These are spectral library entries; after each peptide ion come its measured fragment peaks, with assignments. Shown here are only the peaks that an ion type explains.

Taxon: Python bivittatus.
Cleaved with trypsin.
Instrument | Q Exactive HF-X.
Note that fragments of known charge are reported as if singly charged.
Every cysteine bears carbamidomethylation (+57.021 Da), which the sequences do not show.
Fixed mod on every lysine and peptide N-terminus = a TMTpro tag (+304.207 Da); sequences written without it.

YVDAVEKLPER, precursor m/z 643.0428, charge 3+
    pk 158.093 3.5 y(1)-17
    pk 175.119 32.2 y(1)
    pk 305.215 15.6 intact tag
    pk 384.188 8.2 y(3)-17
    pk 401.215 14.3 y(3)
    pk 440.283 4.5 a(1)
    pk 468.279 13.2 b(1)
    pk 514.299 6.1 y(4)
    pk 567.347 4.8 b(2)
    pk 682.374 24.5 b(3)
    pk 753.410 11.8 b(4)
    pk 852.480 6.5 b(5)
    pk 946.602 10.1 y(5)
    pk 981.523 5.3 b(6)
    pk 1075.646 6.5 y(6)
    pk 1174.713 3.8 y(7)
    pk 1245.750 28.8 y(8)
    pk 1360.779 11.9 y(9)
    pk 1413.825 10.9 b(7)
    pk 1459.847 12.3 y(10)
    pk 1752.996 4.1 b(10)
    pk 1927.109 100.0 prec
Estimated probability: 99%

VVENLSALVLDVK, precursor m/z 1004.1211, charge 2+
    pk 305.214 35.7 intact tag
    pk 376.288 34.5 a(1)
    pk 404.283 100.0 b(1)
    pk 451.320 94.0 y(1)
    pk 503.351 43.6 b(2)
    pk 550.389 92.9 y(2)
    pk 614.384 6.5 b(3)-18
    pk 632.394 39.4 b(3)
    pk 665.415 50.0 y(3)
    pk 746.437 65.7 b(4)
    pk 778.499 62.2 y(4)
    pk 831.527 5.8 a(5)
    pk 832.530 6.0 a(5) iso1
    pk 859.520 54.9 b(5)
    pk 877.567 37.8 y(5)
    pk 928.543 11.9 b(6)-18
    pk 946.554 39.2 b(6)
    pk 990.657 11.9 y(6)
    pk 991.654 12.4 y(6) iso1
    pk 995.617 14.7 prec-17^2
    pk 999.579 38.4 b(7)-18
    pk 1017.590 47.5 b(7)
    pk 1061.692 16.8 y(7)
    pk 1102.683 6.0 a(8)
    pk 1130.673 81.9 b(8)
    pk 1148.723 30.0 y(8)
    pk 1229.742 56.5 b(9)
    pk 1261.803 11.4 y(9)
    pk 1342.829 19.8 b(10)
    pk 1457.854 51.9 b(11)
    pk 1504.897 13.2 y(11)
Estimated probability: 99%

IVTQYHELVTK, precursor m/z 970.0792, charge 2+
    pk 110.072 11.9 imm H
    pk 305.214 35.5 intact tag
    pk 390.304 40.1 a(1)
    pk 418.299 100.0 b(1)
    pk 451.320 58.4 y(1)
    pk 489.372 5.4 a(2)
    pk 517.367 59.4 b(2)
    pk 552.368 91.5 y(2)
    pk 618.414 29.7 b(3)
    pk 651.436 45.4 y(3)
    pk 718.478 8.5 a(4)
    pk 728.463 12.9 b(4)-18
    pk 746.473 52.6 b(4)
    pk 764.521 47.1 y(4)
    pk 881.543 13.4 a(5)
    pk 893.563 36.6 y(5)
    pk 909.537 51.4 b(5)
    pk 1018.599 13.5 a(6)
    pk 1030.622 51.0 y(6)
    pk 1046.595 38.3 b(6)
    pk 1147.642 12.8 a(7)
    pk 1175.638 72.9 b(7)
    pk 1193.687 25.9 y(7)
    pk 1260.731 7.5 a(8)
    pk 1288.723 42.0 b(8)
    pk 1304.723 6.3 y(8)-17
    pk 1321.743 7.9 y(8)
    pk 1387.791 43.0 b(9)
    pk 1422.791 25.8 y(9)
Estimated probability: 99%

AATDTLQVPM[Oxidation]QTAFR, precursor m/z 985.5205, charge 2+
    pk 175.119 16.1 y(1)
    pk 305.214 20.0 intact tag
    pk 348.256 11.6 a(1)
    pk 376.251 36.1 b(1)
    pk 393.224 5.0 y(3)
    pk 447.288 17.6 b(2)
    pk 548.337 9.8 b(3)
    pk 622.330 3.8 y(5)
    pk 663.363 35.6 b(4)
    pk 764.411 15.0 b(5)
    pk 802.421 41.3 y(7)-64
    pk 849.501 4.5 a(6)
    pk 859.485 4.5 b(6)-18
    pk 866.419 14.8 y(7)
    pk 877.495 18.5 b(6)
    pk 901.489 13.4 y(8)-64
    pk 965.489 4.5 y(8)
    pk 1005.553 40.3 b(7)
    pk 1029.549 10.8 y(9)-64
    pk 1076.626 9.0 a(8)
    pk 1104.621 40.8 b(8)
    pk 1142.632 8.2 y(10)-64
    pk 1243.679 41.6 y(11)-64
    pk 1307.679 11.6 y(11)
    pk 1358.705 11.3 y(12)-64
    pk 1459.753 15.6 b(11)-17
    pk 1530.794 22.4 y(14)-64
    pk 1970.026 100.0 prec
Estimated probability: 99%

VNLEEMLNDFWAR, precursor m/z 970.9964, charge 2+
    pk 120.081 3.9 imm F
    pk 159.092 6.0 imm W
    pk 175.119 14.8 y(1)
    pk 305.214 10.8 intact tag
    pk 376.287 8.1 a(1)
    pk 404.283 16.1 b(1)
    pk 518.324 4.8 b(2)
    pk 579.303 34.7 y(4)
    pk 631.410 4.6 b(3)
    pk 760.453 5.2 b(4)
    pk 889.494 7.4 b(5)
    pk 962.486 7.2 prec-17^2
    pk 1020.533 6.5 b(6)
    pk 1052.495 5.7 y(8)
    pk 1362.689 8.1 b(9)
    pk 1537.711 18.1 y(12)
    pk 1940.983 100.0 prec
Estimated probability: 99%